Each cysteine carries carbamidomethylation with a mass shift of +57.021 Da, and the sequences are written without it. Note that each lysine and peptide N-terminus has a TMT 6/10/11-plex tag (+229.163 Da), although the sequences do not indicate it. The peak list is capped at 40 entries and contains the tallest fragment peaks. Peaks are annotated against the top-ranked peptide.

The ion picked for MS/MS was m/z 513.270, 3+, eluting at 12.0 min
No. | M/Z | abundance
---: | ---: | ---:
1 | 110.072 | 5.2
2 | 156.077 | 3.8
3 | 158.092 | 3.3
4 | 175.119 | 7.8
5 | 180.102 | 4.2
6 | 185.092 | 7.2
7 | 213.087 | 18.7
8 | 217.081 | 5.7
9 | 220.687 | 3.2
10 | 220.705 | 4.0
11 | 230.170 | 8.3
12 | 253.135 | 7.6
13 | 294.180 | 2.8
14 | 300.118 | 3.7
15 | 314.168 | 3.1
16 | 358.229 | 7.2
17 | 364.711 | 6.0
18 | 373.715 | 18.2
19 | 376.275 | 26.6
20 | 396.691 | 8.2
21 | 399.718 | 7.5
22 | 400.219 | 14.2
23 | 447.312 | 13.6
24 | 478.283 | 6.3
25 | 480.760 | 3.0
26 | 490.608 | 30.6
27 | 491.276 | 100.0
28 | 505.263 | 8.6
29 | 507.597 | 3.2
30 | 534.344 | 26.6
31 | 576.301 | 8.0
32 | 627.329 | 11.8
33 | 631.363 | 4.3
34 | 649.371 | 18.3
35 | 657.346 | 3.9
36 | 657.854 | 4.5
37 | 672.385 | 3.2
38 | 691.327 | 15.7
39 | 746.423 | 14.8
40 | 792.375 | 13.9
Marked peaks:
ion	m/z
y1 +K	376.275
y2 +A	447.312
y3 +S	534.344
y4 +D	649.371
y5 +P	746.423
y5 2+	373.715
b1 +Q	358.229
b2 +M[Oxidation]	505.263
b3 +A	576.301
b4 +D	691.327
b5 +T	792.375
y4-H2O	631.363
y5-H2O 2+	364.711
b4-CH4SO	627.329
precursor-NH3 3+	507.597
internal PDS	300.118
whole tag	230.170
Hits:
1) QM[Oxidation]ADTPDSAK, probability 99%
PTMs: oxidation on M2; Monoisotopic mass: 1536.7860 Da; Share of listed intensity explained: 45%; Bonds covered: 9 of 9; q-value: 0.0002; Residues whose order the peaks leave open: none

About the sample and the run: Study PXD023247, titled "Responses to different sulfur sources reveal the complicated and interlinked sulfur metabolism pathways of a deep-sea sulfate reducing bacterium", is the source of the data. Sample species: Oceanidesulfovibrio marinus. Experimental condition: run type: fraction series; strain: CS1; material: cells. Proteins were proteolysed with trypsin. Note that the data were acquired on Q Exactive Plus with HCD fragmentation.